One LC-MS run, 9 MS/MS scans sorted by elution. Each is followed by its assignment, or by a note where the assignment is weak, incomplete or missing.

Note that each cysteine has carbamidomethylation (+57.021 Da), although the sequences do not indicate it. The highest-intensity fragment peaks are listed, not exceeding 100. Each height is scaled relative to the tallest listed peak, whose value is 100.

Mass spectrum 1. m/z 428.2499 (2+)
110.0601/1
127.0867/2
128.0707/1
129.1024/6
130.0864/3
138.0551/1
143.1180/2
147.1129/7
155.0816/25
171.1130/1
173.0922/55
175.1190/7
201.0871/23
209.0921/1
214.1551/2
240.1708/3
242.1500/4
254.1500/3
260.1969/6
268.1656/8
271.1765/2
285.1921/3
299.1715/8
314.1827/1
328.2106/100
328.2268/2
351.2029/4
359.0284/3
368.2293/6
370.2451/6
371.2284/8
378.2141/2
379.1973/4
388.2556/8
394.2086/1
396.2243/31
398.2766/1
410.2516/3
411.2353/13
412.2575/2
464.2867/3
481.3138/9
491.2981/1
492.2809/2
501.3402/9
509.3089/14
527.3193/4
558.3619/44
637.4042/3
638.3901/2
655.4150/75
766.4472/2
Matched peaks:
147.1129 → y1 +K
260.1969 → y2 +L
388.2556 → y3 +Q
501.3402 → y4 +I
558.3619 → y5 +G
655.4150 → y6 +P
328.2106 → y6++
201.0871 → b2 +AE
129.1024 → y1-H2O
130.0864 → y1-NH3
370.2451 → y3-H2O
371.2284 → y3-NH3
638.3901 → y6-NH3
766.4472 → y7-H2O
173.0922 → a2
127.0867 → PG-CO internal
143.1180 → GI-CO internal
155.0816 → PG internal
171.1130 → GI internal
214.1551 → IQ-CO internal
242.1500 → IQ internal
268.1656 → PGI internal
299.1715 → GIQ internal
396.2243 → PGIQ internal
412.2575 → GIQL internal
509.3089 → PGIQL internal
Candidates:
* AEPGIQLK | 0.99
Share of listed intensity explained: 84%
Residues whose order the peaks leave open: A1-E2

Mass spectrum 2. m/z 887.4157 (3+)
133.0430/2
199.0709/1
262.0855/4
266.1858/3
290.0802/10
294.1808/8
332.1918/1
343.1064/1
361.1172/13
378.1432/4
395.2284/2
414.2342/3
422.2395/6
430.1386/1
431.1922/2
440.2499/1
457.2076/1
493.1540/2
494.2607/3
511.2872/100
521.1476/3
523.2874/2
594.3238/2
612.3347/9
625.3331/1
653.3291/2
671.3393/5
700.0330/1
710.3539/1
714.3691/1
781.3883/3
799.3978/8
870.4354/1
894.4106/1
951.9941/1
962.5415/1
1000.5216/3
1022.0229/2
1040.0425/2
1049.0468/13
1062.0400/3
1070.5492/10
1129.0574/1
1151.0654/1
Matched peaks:
332.1918 → y3 +ANK
962.5415 → y9
1022.0229 → y20++
1070.5492 → y21++ +P
290.0802 → b2 +CE
361.1172 → b3 +A
521.1476 → b4 +C
1062.0400 → y21-NH3++
343.1064 → b3-H2O
133.0430 → a1
262.0855 → a2
493.1540 → a4
Candidates:
* CEACPPGYSGPTHQGVGLAFAK(carb)ANK | 0.30

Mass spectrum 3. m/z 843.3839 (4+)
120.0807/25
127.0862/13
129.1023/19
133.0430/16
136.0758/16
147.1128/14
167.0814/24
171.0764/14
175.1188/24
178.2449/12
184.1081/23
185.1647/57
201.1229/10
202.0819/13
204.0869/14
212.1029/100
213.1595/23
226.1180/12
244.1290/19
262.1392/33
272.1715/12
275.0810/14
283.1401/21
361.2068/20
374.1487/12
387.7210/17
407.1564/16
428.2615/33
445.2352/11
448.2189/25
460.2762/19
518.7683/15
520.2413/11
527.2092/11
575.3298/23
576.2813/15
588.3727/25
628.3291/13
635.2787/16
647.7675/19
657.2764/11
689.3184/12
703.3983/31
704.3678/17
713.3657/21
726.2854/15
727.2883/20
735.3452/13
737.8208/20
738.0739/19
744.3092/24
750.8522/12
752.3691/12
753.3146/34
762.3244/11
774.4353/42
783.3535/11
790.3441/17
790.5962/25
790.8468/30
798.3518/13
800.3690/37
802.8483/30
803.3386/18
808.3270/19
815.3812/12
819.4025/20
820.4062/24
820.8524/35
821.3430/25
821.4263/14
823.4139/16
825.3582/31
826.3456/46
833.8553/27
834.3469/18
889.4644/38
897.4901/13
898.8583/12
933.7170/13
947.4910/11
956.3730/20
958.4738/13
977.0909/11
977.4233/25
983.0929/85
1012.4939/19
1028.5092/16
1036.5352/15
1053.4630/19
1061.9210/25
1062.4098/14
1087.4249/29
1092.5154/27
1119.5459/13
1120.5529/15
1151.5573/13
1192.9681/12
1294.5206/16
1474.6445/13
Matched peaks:
147.1128 → y1 +K
262.1392 → y2 +D
361.2068 → y3 +V
460.2762 → y4 +V
588.3727 → y5 +K
703.3983 → y6 +D
774.4353 → y7 +A
387.7210 → y7++
889.4644 → y8 +D
445.2352 → y8++
1036.5352 → y9 +F
518.7683 → y9++
1151.5573 → y10 +D
576.2813 → y10++
983.0929 → y27+++
1053.4630 → y29+++ +PN
790.3441 → y29++++
213.1595 → b2 +LV
129.1023 → y1-H2O
244.1290 → y2-H2O
689.3184 → y12-NH3++
185.1647 → a2
283.1401 → PGQ internal
527.2092 → PGQED internal
120.0807 → immonium F
133.0430 → immonium C(cam)
790.5962 → y29++++ 13C
790.8468 → y29++++ 13C2
Candidates:
* LVPNPGQEDADRDGVGD(-h2o)VCQDDFDADKVVDK | 0.05
* LVPNPGQEDADRDGVGDVCQD(-h2o)DFDADKVVDK | 0.05
* LVPNPGQED(-h2o)ADRDGVGDVCQDDFDADKVVDK | 0.05
* LVPNPGQEDAD(-h2o)RDGVGDVCQDDFDADKVVDK | 0.05
The peaks do not settle the modification site.

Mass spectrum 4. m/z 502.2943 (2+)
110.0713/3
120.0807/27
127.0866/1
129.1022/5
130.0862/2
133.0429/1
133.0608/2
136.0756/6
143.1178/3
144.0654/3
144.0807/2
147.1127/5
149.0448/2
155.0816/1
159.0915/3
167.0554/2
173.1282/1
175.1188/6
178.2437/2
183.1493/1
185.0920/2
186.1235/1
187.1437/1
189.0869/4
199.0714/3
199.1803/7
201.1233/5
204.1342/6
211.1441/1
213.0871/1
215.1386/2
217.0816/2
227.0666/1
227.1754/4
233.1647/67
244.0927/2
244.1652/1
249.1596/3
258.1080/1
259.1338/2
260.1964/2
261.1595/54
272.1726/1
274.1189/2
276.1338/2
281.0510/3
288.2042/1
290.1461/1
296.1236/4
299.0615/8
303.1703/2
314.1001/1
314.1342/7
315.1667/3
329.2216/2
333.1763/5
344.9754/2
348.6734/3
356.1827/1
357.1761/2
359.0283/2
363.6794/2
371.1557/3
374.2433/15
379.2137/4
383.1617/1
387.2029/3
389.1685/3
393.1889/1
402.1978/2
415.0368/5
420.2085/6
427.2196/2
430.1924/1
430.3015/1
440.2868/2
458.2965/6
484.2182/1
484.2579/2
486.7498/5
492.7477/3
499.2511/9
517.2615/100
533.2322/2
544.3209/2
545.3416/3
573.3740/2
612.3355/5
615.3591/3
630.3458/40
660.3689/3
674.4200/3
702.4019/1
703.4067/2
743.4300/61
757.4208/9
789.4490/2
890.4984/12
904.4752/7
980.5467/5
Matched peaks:
147.1127 → y1 +K
204.1342 → y2 +G
333.1763 → y3 +E
420.2085 → y4 +S
517.2615 → y5 +P
259.1338 → y5++
630.3458 → y6 +L
743.4300 → y7 +I
890.4984 → y8 +F
261.1595 → b2 +LF
374.2433 → b3 +I
129.1022 → y1-H2O
130.0862 → y1-NH3
186.1235 → y2-H2O
315.1667 → y3-H2O
402.1978 → y4-H2O
499.2511 → y5-H2O
612.3355 → y6-H2O
233.1647 → a2
183.1493 → LP-CO internal
185.0920 → PS internal
189.0869 → SE-CO internal
199.0714 → SE-H2O internal
199.1803 → IL-CO internal
211.1441 → LP internal
217.0816 → SE internal
227.1754 → IL internal
296.1236 → PSE-H2O internal
314.1342 → PSE internal
371.1557 → PSEG internal
427.2196 → LPSE internal
120.0807 → immonium F
Candidates:
* LFILPSEGK | 0.99
Share of listed intensity explained: 73%
Organism: Homo sapiens
Residues whose order the peaks leave open: none

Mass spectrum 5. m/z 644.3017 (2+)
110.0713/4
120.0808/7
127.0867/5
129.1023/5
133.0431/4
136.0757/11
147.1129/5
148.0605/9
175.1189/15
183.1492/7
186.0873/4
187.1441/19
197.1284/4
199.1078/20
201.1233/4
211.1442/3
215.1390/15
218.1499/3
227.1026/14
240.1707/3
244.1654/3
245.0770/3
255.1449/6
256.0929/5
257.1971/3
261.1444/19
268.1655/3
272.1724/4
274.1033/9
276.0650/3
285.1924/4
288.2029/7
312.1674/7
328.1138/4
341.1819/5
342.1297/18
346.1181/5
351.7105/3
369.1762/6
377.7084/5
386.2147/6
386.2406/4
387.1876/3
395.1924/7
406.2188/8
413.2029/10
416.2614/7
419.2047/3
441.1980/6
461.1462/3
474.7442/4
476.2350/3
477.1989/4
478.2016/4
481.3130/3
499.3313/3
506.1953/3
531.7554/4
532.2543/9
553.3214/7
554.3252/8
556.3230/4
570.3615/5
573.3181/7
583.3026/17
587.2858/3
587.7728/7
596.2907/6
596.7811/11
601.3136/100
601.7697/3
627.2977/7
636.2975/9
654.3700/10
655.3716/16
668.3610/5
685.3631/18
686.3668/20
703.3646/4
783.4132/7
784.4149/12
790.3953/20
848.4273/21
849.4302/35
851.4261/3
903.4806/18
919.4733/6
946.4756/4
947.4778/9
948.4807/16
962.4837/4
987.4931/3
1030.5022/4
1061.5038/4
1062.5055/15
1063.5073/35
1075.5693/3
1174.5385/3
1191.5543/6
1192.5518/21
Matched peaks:
175.1189 → y1 +R
288.2029 → y2 +L
416.2614 → y3 +Q
553.3214 → y4 +H
654.3700 → y5 +T
783.4132 → y6 +E
946.4756 → y7 +Y
1061.5038 → y8 +D
227.1026 → b2 +PE
342.1297 → b3 +D
199.1078 → a2
110.0713 → immonium H
136.0757 → immonium Y
Candidates:
* PEDYETHQLR | 0.90
Share of listed intensity explained: 14%
Organism: Homo sapiens
Residues whose order the peaks leave open: P1-E2

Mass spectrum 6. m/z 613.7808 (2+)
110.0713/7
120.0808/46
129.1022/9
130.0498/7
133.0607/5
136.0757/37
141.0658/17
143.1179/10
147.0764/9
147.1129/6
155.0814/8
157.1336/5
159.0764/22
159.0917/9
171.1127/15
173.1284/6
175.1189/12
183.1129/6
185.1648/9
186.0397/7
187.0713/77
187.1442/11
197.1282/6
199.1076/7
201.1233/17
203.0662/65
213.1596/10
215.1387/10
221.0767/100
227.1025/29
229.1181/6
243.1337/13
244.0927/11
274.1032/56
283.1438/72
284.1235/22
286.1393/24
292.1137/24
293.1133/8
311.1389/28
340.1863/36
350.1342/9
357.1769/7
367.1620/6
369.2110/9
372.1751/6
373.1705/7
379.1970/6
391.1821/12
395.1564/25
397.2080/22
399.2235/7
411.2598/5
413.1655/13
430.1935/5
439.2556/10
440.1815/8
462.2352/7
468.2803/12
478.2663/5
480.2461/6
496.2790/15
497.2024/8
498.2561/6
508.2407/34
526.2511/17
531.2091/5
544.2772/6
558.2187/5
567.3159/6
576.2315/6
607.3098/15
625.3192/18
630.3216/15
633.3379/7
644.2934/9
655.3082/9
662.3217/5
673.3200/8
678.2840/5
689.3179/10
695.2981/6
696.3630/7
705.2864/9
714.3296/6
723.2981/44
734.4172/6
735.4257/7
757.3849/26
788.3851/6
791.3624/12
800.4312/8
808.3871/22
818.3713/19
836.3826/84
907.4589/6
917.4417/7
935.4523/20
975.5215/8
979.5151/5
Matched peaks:
221.0767 → y2 +DS
292.1137 → y3 +A
391.1821 → y4 +V
311.1389 → b2 +FY
440.1815 → b3 +E
497.2024 → b4 +G
723.2981 → b6 +PE
836.3826 → b7 +L
935.4523 → b8 +V
203.0662 → y2-H2O
274.1032 → y3-H2O
373.1705 → y4-H2O
705.2864 → b6-H2O
818.3713 → b7-H2O
917.4417 → b8-H2O
283.1438 → a2
695.2981 → a6
808.3871 → a7
907.4589 → a8
143.1179 → VA-CO internal
155.0814 → GP internal
159.0764 → EG-CO internal
171.1127 → VA internal
185.1648 → LV-CO internal
187.0713 → EG internal
199.1076 → PE-CO internal
213.1596 → LV internal
215.1387 → EL-CO internal
227.1025 → PE internal
243.1337 → EL internal
284.1235 → EGP internal
286.1393 → VAD internal
293.1133 → YE internal
340.1863 → PEL internal
350.1342 → YEG internal
397.2080 → GPEL internal
399.2235 → LVAD internal
413.1655 → EGPE internal
439.2556 → PELV internal
625.3192 → PELVAD internal
120.0808 → immonium F
136.0757 → immonium Y
Candidates:
* FYEGPELVADS | 0.99
Share of listed intensity explained: 67%
Organism: Homo sapiens
Residues whose order the peaks leave open: F1-Y2, P5-E6, D10-S11

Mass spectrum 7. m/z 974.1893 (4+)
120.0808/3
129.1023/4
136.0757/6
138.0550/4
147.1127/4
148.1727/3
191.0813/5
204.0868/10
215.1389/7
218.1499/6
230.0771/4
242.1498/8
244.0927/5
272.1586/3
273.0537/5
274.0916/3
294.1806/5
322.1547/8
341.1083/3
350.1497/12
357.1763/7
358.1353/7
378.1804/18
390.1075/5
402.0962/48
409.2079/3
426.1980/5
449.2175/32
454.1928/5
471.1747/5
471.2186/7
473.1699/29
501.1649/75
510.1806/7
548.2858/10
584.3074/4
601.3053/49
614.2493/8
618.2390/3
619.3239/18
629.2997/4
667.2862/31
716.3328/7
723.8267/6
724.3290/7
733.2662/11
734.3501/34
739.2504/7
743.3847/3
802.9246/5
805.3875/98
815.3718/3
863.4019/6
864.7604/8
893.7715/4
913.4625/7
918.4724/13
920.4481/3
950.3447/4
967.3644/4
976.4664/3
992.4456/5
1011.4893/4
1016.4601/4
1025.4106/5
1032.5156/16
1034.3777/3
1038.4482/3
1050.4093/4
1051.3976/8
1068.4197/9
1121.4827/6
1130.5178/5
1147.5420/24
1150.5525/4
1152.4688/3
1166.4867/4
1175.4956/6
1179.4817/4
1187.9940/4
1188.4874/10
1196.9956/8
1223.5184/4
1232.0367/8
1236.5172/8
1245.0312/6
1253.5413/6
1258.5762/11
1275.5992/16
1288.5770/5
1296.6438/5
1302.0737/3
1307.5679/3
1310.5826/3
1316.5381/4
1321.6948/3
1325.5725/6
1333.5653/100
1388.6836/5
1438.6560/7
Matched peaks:
147.1127 → y1 +K
218.1499 → y2 +A
378.1804 → y3 +C
449.2175 → y4 +A
548.2858 → y5 +V
619.3239 → y6 +A
734.3501 → y7 +D
805.3875 → y8 +A
918.4724 → y9 +I
1032.5156 → y10 +N
1147.5420 → y11 +D
1275.5992 → y12 +Q
1388.6836 → y13 +L
976.4664 → y28+++
350.1497 → b2 +YW
510.1806 → b3 +C
739.2504 → b5 +ND
967.3644 → b7 +GK(carb)
1068.4197 → b8 +T
1196.9956 → b21++
1253.5413 → b22++ +L
129.1023 → y1-H2O
716.3328 → y7-H2O
1130.5178 → y11-NH3
1258.5762 → y12-NH3
629.2997 → y12-H2O++
950.3447 → b7-NH3
1050.4093 → b8-H2O
1051.3976 → b8-NH3
1152.4688 → b20-H2O++
1187.9940 → b21-H2O++
1188.4874 → b21-NH3++
1245.0312 → b22-NH3++
322.1547 → a2
230.0771 → ND internal
242.1498 → LQ internal
244.0927 → QD internal
272.1586 → SAL internal
357.1763 → LQD internal
358.1353 → QDN internal
390.1075 → CND internal
471.2186 → LQDN internal
136.0757 → immonium Y
Candidates:
* YWCNDGK(carb)TPGAVNACHLSCSALLQDNIADAVACAK | 0.90
Share of listed intensity explained: 45%
Organism: Homo sapiens
Residues whose order the peaks leave open: Y1-W2, N4-D5, G6-K7, P9-A21

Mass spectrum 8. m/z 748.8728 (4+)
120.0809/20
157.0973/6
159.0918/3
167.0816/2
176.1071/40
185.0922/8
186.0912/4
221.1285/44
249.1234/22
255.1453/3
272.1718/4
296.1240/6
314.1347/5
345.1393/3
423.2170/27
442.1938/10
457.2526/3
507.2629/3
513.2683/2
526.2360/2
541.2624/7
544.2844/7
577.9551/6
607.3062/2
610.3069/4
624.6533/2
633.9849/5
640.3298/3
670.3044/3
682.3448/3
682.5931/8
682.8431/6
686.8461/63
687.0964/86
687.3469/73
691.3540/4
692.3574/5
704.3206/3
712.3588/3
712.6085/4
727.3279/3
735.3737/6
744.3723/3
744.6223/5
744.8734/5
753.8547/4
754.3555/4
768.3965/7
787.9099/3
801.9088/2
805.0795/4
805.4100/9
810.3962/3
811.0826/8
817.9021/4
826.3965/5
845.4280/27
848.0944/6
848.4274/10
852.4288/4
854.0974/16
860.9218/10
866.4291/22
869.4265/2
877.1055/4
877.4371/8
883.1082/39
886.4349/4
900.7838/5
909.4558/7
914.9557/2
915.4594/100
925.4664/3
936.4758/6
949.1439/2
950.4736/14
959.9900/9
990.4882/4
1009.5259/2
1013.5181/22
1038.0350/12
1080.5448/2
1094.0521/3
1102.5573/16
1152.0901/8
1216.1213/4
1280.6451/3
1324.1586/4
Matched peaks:
272.1718 → y2 +PR
457.2526 → y4 +AN
544.2844 → y5 +S
691.3540 → y6 +F
845.4280 → y8 +PG
423.2170 → y8++
1013.5181 → y10 +PA
507.2629 → y10++
704.3206 → y13++ +NLE(ca)
753.8547 → y14++ +V
810.3962 → y15++ +L
860.9218 → y16++ +T
959.9900 → y18++ +VV
1009.5259 → y19++ +V
1038.0350 → y20++ +G
1102.5573 → y21++ +E
1152.0901 → y22++ +V
1216.1213 → y23++ +Q
1280.6451 → y24++ +E
1324.1586 → y25++ +S
686.8461 → y26++++ +P
249.1234 → b2 +FT
255.1453 → y2-NH3
1094.0521 → y21-NH3++
221.1285 → a2
744.3723 → precursor-H2O++++
744.6223 → precursor-NH3++++
296.1240 → PSE-H2O internal
314.1347 → PSE internal
345.1393 → SEQ internal
442.1938 → PSEQ internal
541.2624 → PSEQV internal
670.3044 → PSEQVE internal
120.0809 → immonium F
687.0964 → y26++++ 13C
687.3469 → y26++++ 13C2
744.8734 → precursor-NH3++++ 13C
754.3555 → y14++ 13C
Candidates:
* FTPSEQVEGVVVTLVNLEPAPGFSANPR plus a calcium ion in place of two protons (+37.947 Da), site not determined | 0.90
Organism: Homo sapiens

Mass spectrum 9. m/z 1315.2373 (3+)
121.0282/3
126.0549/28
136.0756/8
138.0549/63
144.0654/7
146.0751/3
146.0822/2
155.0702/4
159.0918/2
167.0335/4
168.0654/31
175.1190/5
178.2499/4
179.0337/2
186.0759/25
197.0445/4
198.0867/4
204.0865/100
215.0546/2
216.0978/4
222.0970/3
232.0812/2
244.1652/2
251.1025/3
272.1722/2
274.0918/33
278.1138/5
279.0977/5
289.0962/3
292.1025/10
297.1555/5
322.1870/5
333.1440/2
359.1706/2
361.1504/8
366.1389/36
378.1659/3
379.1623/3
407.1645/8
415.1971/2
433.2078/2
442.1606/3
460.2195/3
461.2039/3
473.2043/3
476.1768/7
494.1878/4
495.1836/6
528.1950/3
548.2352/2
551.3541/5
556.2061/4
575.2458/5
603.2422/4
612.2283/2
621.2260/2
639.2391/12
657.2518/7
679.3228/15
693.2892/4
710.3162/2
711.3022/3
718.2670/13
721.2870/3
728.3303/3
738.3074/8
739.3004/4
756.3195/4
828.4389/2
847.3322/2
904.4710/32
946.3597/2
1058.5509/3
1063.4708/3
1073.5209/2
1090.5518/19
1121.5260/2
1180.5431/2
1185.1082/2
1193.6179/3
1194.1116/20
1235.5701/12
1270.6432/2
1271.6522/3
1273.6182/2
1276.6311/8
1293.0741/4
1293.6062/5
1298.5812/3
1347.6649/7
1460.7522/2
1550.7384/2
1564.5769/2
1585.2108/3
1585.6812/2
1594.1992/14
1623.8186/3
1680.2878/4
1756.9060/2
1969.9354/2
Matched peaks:
175.1190 → y1 +R
322.1870 → y2 +F
679.3228 → y5 +PME
904.4710 → y7 +PK
1090.5518 → y8 +W
1276.6311 → y9 +W
1347.6649 → y10 +A
1460.7522 → y11 +L
1623.8186 → y12 +Y
1121.5260 → y17++
1235.5701 → y19++ +PM
1293.0741 → y20++ +D
1594.1992 → y25++
279.0977 → b2 +YD
442.1606 → b3 +Y
556.2061 → b4 +N
657.2518 → b5 +T
756.3195 → b6 +V
1073.5209 → y8-NH3
1585.2108 → y25-H2O++
1585.6812 → y25-NH3++
639.2391 → b5-H2O
738.3074 → b6-H2O
739.3004 → b6-NH3
251.1025 → a2
728.3303 → a6
359.1706 → PFN internal
361.1504 → YNT-H2O internal
379.1623 → YNT internal
494.1878 → DYNT internal
603.2422 → PFNED internal
718.2670 → PFNEDD internal
136.0756 → immonium Y
159.0918 → immonium W
Candidates:
* YDYNTVPFNEDDPMSWTEDYLAWWPKPMEFR with an M+1 precursor | 0.98
Share of listed intensity explained: 31%
Organism: Homo sapiens
Residues whose order the peaks leave open: Y1-D2, P7-D11, P13-M14, S15-D19, P25-K26, P27-E29

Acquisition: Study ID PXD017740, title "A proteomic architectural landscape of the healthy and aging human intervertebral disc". Biological source: Homo sapiens. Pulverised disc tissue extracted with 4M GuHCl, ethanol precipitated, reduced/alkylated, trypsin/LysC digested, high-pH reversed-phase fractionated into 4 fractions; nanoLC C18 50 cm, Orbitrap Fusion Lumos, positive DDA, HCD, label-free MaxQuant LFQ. Recorded for this sample: material: intervertebral disc; extract: 4M guanidine hydrochloride extract, tryptic peptides; fraction: high pH reversed-phase fraction 2. The enzyme used for digestion was trypsin. Mass spectrometer: Orbitrap Fusion Lumos. Fragmentation method: HCD.